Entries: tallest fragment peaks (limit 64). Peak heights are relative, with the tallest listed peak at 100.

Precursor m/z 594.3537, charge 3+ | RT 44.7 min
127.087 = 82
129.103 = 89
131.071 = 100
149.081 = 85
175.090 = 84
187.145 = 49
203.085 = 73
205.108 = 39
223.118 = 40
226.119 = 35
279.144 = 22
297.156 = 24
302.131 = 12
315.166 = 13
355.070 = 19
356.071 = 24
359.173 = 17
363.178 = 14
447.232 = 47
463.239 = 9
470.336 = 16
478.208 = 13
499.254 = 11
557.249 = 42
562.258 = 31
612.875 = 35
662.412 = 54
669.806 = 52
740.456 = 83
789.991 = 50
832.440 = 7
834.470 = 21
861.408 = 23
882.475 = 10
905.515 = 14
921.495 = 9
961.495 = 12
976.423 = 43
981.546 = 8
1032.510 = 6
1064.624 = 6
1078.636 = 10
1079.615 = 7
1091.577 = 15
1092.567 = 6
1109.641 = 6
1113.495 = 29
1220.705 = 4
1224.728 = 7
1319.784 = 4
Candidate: AMVGVVGAGGRIDKPILK
Confidence in the match: fairly confident, 90%
Lower-ranked matches: none
Chemical formula: C79H141N23O21S; Matched intensity: 36%; Backbone bonds with an ion: 7 of 17; Protein match: 60S ribosomal protein L2 (PF3D7_0516900, Q8I3T9); Residues: 164-181; Order not fixed by the main ion series: A1-M2, G7-K14, I16-K18
Interpreted peaks:
mz,ion
187.145,y3++
470.336,y4
612.875,y12++
662.412,y13++
740.456,y15++
789.991,y16++
203.085,b2
359.173,b4
129.103,y1-H2O
175.090,a2

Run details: Material from Plasmodium falciparum 3D7 was analysed. Recorded for this sample: strain: 3D7. Protein cleavage by trypsin. The fragmentation method was HCD, and the measurements were made on Q Exactive HF-X.